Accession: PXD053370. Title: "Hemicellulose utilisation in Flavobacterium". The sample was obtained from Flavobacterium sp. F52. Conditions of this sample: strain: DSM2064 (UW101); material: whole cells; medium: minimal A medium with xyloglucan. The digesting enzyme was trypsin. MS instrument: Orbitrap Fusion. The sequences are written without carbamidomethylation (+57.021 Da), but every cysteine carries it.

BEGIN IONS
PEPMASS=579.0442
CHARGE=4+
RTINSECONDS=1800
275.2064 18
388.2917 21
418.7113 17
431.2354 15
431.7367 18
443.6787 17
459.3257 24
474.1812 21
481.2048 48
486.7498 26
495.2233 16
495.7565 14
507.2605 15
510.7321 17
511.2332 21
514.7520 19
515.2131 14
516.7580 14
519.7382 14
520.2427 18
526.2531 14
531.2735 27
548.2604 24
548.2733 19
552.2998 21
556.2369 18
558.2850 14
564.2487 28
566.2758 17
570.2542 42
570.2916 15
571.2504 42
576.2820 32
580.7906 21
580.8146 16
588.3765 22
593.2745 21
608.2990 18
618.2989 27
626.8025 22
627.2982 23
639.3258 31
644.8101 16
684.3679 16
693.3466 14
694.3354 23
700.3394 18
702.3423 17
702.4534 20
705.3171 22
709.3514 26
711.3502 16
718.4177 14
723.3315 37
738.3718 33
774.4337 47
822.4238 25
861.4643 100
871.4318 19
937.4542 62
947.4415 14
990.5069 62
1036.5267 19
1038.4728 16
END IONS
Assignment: TLELHDIDVDTAESGEEALKK
Confidence: fairly confident
Formula: C98H161N25O39; Monoisotopic mass: 2312.1384 Da; Precursor error: +4.0 ppm; Matched intensity: 42%; Observed mass: 2312.148 Da
Ion assignments:
- y2, 275.2064
- y3, 388.2917
- y4, 459.3257
- y5, 588.3765
- y7, 774.4337
- y8, 861.4643
- y8^2, 431.2354
- y9, 990.5069
- y9^2, 495.7565
- y10^2, 531.2735
- y19^3, 700.3394
- b6, 709.3514
- b7, 822.4238
- b8, 937.4542
- b9, 1036.5267
- b10^2, 576.2820
- b11^2, 626.8025
- y9-18^2, 486.7498
- internal HDID, 481.2048
- b11^2 13C, 627.2982